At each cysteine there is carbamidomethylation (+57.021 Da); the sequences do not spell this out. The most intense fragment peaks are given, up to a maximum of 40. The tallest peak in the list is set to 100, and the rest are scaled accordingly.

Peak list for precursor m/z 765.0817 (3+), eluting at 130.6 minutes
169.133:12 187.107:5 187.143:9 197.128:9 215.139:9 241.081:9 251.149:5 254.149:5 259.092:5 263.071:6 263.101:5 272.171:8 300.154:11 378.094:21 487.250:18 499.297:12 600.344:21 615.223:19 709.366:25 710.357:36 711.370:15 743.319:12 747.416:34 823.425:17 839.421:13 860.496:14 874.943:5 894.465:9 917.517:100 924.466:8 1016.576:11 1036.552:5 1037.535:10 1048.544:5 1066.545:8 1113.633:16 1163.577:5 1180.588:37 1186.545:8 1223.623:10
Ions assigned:
169.133: internal-PV-CO
187.143: internal-TL-CO
197.128: internal-PV
215.139: internal-TL
251.149: internal-IH
254.149: internal-PVG
272.171: y_2
499.297: y_4
600.344: y_5
710.357: b_7
747.416: y_6
823.425: b_8
860.496: y_7
894.465: b_9
917.517: y_8
1016.576: y_9
1048.544: b_11-H2O
1066.545: b_11
1113.633: y_10
1163.577: b_12-NH3
1180.588: b_12
First choice: GSSDIIHIATANPVGLFTLNPR
Certainty: almost certain
Other candidates: none close
Mods: none | Molecular formula: C102H165N29O31 | Calculated mass: 2292.2226 Da | Intensity explained: 65% | Backbone bonds with an ion: 12 of 21 | Organism: Mytilus edulis

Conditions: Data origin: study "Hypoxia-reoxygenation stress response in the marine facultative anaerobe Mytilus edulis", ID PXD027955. Sample species: Mytilus edulis. The peptides come from proteins digested with trypsin. Acquisition was done on Q Exactive.